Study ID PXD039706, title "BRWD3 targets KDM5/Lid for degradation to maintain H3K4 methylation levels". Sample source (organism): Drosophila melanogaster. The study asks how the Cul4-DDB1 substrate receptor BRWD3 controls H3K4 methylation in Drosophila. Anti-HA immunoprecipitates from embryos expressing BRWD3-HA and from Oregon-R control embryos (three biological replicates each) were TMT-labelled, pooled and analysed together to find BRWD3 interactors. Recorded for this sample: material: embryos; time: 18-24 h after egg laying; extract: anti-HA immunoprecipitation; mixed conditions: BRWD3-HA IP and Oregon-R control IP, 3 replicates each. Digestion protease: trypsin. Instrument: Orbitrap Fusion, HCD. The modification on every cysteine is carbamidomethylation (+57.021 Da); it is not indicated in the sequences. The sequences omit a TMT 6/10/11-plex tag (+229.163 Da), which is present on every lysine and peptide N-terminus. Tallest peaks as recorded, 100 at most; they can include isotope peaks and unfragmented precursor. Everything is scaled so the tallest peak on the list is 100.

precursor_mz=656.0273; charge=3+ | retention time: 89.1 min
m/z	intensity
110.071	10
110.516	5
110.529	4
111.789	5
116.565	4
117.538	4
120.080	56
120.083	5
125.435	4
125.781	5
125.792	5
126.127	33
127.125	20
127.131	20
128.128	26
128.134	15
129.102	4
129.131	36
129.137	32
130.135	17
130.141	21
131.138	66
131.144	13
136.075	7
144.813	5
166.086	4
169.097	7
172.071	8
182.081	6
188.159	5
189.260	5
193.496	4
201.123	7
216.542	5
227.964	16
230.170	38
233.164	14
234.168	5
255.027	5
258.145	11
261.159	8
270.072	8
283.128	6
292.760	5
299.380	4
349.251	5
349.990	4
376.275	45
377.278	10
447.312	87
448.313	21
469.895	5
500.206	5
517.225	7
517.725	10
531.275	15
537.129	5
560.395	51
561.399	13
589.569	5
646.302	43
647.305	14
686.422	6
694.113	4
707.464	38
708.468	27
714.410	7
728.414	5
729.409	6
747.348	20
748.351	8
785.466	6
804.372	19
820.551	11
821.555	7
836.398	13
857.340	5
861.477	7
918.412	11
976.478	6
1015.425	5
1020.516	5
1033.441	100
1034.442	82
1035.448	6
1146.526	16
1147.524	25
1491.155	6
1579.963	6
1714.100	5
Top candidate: WDDTGNDIIFLAK
How sure: very high, 99%
Not ruled out: none close
PTMs: only the fixed ones | Chemical formula: C85[13C]8H142N18[15N]2O26 | Monoisotopic mass: 1965.0613 Da | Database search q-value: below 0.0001 | Precursor neutral mass: 1965.060 Da | Order not shown by the fragments: W1-D2
Peak labels: 120.08 is Imm-F, 126.13 is tag reporter, 127.13 is tag reporter, 127.13 is tag reporter, 128.13 is tag reporter, 128.13 is tag reporter, 129.13 is tag reporter, 129.14 is tag reporter, 130.14 is tag reporter, 130.14 is tag reporter, 131.14 is tag reporter, 131.14 is tag reporter, 172.07 is internal GN, 230.17 is cleaved tag, 233.16 is internal IF-CO, 234.17 is internal IF-CO M+1, 261.16 is internal IF, 376.28 is y1, 377.28 is y1 M+1, 447.31 is y2, 448.31 is y2 M+1, 531.28 is b2, 560.40 is y3, 561.40 is y3 M+1, 646.30 is b3, 647.31 is b3 M+1, 707.46 is y4, 708.47 is y4 M+1, 747.35 is b4, 748.35 is b4 M+1, 804.37 is b5, 820.55 is y5, 821.56 is y5 M+1, 918.41 is b6, 1015.43 is b7-H2O, 1033.44 is b7, 1034.44 is b7 M+1, 1035.45 is b7 M+2, 1146.53 is b8